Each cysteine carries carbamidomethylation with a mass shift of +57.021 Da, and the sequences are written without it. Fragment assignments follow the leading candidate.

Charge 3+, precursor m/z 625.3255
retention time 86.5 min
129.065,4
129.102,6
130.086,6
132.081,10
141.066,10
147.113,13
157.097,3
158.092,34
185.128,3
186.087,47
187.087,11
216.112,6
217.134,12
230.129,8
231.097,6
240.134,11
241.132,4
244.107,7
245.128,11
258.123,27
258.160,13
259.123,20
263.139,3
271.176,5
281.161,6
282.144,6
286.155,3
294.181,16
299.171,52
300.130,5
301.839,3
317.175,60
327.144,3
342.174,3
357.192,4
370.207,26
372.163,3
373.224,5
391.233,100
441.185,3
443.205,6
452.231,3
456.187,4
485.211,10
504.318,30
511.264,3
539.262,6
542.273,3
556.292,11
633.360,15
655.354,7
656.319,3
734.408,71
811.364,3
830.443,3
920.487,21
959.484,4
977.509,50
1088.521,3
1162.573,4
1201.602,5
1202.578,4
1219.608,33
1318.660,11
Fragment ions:
| m/z | ion |
|---|---|
| 147.113 | y1 +K |
| 294.181 | y2 +F |
| 391.233 | y3 +P |
| 504.318 | y4 +L |
| 633.360 | y5 +E |
| 734.408 | y6 +T |
| 920.487 | y7 +W |
| 977.509 | y8 +G |
| 1219.608 | y11 +GGQ |
| 186.087 | b2 +NA |
| 299.171 | b3 +I |
| 370.207 | b4 +A |
| 556.292 | b5 +W |
| 655.354 | b6 +V |
| 129.102 | y1-H2O |
| 130.086 | y1-NH3 |
| 373.224 | y3-H2O |
| 452.231 | y7-NH3^2+ |
| 1201.602 | y11-H2O |
| 1202.578 | y11-NH3 |
| 281.161 | b3-H2O |
| 282.144 | b3-NH3 |
| 539.262 | b5-NH3 |
| 158.092 | a2 |
| 271.176 | a3 |
| 157.097 | VG internal |
| 185.128 | AI internal |
| 216.112 | GW-CO internal |
| 217.134 | PF-CO internal |
| 230.129 | AW-CO internal |
| 231.097 | TE internal |
| 244.107 | GW internal |
| 245.128 | PF internal |
| 258.123 | AW internal |
| 258.160 | WV-CO internal |
| 286.155 | WV internal |
| 300.130 | GGQG internal |
| 357.192 | AWV internal |
Proposed peptide: NAIAWVGGQGWTELPFK
Probability: 99%
Modified residues: none; Formula: C89H128N22O23; Monoisotopic mass: 1872.9523 Da; Backbone bonds with an ion: 13 of 16; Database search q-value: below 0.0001; Organism: Sordaria macrospora; Observed mass: 1872.955 Da

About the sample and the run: The material is from Sordaria macrospora. Sample conditions: strain: R19027 (wild type); genotype: wild type; genome: PRJNA391581; material: mycelium; time: 7 days; medium: BMM liquid medium; method: trypsin digestion, pH 8. The protein sample was treated with trypsin for digestion.